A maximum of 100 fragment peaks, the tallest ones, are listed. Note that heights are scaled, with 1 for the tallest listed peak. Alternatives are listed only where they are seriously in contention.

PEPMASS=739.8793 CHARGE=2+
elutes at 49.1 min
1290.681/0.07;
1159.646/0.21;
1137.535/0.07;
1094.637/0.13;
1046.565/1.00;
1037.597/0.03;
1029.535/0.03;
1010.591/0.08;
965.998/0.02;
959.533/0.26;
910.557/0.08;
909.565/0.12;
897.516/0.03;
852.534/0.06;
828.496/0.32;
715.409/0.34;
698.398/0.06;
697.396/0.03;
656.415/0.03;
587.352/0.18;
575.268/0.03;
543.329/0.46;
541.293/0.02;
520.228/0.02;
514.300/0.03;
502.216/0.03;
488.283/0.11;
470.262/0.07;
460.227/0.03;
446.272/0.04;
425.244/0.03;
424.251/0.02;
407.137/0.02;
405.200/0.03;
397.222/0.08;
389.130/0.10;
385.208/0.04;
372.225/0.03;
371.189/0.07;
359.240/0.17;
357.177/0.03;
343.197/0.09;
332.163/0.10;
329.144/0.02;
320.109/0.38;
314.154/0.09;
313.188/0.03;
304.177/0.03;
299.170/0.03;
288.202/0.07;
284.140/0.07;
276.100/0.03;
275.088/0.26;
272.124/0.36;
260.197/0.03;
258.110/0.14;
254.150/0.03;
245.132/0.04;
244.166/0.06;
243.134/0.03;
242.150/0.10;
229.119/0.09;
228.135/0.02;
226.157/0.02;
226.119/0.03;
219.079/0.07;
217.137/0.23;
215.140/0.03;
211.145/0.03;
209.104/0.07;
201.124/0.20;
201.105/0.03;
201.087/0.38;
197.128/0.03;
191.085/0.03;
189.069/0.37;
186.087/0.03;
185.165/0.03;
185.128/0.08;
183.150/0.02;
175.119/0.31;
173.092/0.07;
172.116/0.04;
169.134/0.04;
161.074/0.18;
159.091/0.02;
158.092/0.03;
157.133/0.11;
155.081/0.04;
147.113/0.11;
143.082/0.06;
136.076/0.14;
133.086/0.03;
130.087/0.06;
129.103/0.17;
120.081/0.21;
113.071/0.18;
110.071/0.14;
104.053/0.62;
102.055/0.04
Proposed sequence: GMMISMLQVEAIR [0.99]
Molecular formula: C62H111N17O18S3
Precursor mass error: -1.0 ppm
Bonds covered: 11 of 12
Measured neutral mass: 1477.744 Da
Peak annotations: 175.12 is y_1, 288.20 is y_2, 359.24 is y_3, 488.28 is y_4, 587.35 is y_5, 715.41 is y_6, 828.50 is y_7, 959.53 is y_8, 1046.57 is y_9, 1159.65 is y_10, 1290.68 is y_11, 189.07 is b_2, 320.11 is b_3, 520.23 is b_5, 158.09 is y_1-NH3, 697.40 is y_6-H2O, 1029.54 is y_9-NH3, 502.22 is b_5-H2O, 161.07 is a_2, 157.13 is internal AI-CO, 173.09 is internal EA-CO, 185.13 is internal AI, 191.09 is internal SM-CO, 201.09 is internal EA, 201.12 is internal IS, 217.14 is internal MI-CO, 219.08 is internal SM, 228.14 is internal QV, 229.12 is internal VE, 242.15 is internal LQ, 245.13 is internal MI, 314.15 is internal MIS-H2O, 332.16 is internal MIS, 357.18 is internal QVE, 470.26 is internal LQVE, 102.06 is imm E, 104.05 is imm M

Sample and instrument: The digesting enzyme was trypsin. The instrument in this experiment was Q Exactive.